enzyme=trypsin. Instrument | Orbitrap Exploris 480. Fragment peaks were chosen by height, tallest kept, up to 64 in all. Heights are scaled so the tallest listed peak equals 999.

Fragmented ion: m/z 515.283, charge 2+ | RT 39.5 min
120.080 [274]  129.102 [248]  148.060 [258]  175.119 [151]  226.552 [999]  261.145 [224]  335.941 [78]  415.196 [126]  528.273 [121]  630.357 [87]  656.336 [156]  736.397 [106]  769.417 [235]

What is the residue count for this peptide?
Residue count: 9.

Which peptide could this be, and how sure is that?
- GNKDIQIIE | 0.99

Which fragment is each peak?
148.060 is y1 | 261.145 is y2 | 415.196 is b4 | 528.273 is b5 | 656.336 is b6 | 769.417 is b7

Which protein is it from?
ABC transporter substrate-binding protein (ENT78_03005, A0A7V4KCE9, Fervidobacterium pennivorans), residues 322 to 330 (shared; other genes: 4).

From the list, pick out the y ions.
y1 and y2.

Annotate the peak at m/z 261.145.
m/z: 261.145 | Ion: y2 | Description: the last 2 residues (IE), charge 1+